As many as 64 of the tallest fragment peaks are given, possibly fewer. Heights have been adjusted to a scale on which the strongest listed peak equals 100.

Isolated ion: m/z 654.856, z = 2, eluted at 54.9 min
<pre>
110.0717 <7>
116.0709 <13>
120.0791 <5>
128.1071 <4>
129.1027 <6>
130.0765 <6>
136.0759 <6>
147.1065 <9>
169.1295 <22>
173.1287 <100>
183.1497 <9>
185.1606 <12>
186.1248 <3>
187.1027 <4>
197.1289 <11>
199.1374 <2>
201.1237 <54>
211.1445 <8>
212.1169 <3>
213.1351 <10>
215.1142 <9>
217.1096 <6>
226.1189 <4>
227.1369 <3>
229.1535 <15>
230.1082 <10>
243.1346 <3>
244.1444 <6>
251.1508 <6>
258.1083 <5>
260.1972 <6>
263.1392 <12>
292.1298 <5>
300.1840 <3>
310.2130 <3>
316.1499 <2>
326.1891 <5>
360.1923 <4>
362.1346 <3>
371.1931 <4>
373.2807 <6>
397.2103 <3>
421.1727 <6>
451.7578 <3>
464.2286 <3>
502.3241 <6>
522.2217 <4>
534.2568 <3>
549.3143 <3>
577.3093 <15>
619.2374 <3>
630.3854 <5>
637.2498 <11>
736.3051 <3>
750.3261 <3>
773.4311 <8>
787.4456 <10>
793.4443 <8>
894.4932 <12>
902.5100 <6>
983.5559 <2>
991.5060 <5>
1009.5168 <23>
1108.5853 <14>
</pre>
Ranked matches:
1) SLVN[Deamidated]TYQEILK, probability 99%
Elemental formula: C59H97N13O20
Monoisotopic mass: 1307.6973 Da
Organism: Escherichia coli
Order taken from the database: S1-L2, L10-K11
Fragment annotation:
173.13	a2
201.12	b2
1009.52	y8
1108.59	y9
894.49	y7
793.44	y6
129.10	y1-H2O
260.20	y2
136.08	Y immonium
373.28	y3
502.32	y4
421.17	internal YQE
630.39	y5
258.11	internal QE
292.13	internal YQ
991.51	y8-H2O
522.22	internal TYQE
371.19	internal QEI
397.21	b4-H2O
534.26	internal YQEI
243.13	internal EI
316.15	internal VN[Deamidated]T

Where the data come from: The digestion used trypsin. Instrument for these spectra: Q Exactive HF.